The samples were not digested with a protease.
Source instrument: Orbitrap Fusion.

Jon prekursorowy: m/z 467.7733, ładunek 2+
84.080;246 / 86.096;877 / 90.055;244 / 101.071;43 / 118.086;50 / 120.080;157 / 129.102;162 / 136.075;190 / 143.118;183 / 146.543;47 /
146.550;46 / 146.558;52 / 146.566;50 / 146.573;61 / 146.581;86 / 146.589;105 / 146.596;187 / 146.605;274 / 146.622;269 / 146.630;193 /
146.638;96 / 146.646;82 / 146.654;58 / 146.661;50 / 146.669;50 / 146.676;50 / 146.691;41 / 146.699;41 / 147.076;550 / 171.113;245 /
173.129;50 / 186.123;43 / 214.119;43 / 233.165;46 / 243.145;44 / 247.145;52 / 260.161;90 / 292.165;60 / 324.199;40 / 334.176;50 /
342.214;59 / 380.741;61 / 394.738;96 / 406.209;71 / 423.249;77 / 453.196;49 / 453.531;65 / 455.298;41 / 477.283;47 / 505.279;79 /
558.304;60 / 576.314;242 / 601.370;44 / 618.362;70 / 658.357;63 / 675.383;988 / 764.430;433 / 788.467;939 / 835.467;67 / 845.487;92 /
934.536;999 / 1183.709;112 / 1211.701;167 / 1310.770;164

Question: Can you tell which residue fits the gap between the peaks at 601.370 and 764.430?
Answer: Delta = 163.060; match: tyrosine (Y) (residue mass 163.063).

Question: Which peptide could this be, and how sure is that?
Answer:
1) VAYKNVIGA [confident, 99%]

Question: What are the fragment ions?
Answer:
ion	m/z
imm(K-17)	84.080
imm(L/I)	86.096
y1	90.055
imm(Y)	136.075
a2	143.118
y2	147.076
b2	171.113
int. NV-28	186.123
int. NV	214.119
int. KN	243.145
y3	260.161
int. YK	292.165
b3	334.176
int. KNV	342.214
b7^2+	394.738
int. YKN	406.209
b8^2+	423.249
int. KNVI	455.298
int. YKNV	505.279
b5-18	558.304
b5	576.314
y6	601.370
b6-17	658.357
b6	675.383
y7	764.430
b7	788.467
y8	835.467
b8	845.487
precursor	934.536

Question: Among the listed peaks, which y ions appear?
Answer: y1, y2, y3, y6, y7 and y8.

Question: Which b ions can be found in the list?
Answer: b2, b3, b5, b6, b7 and b8.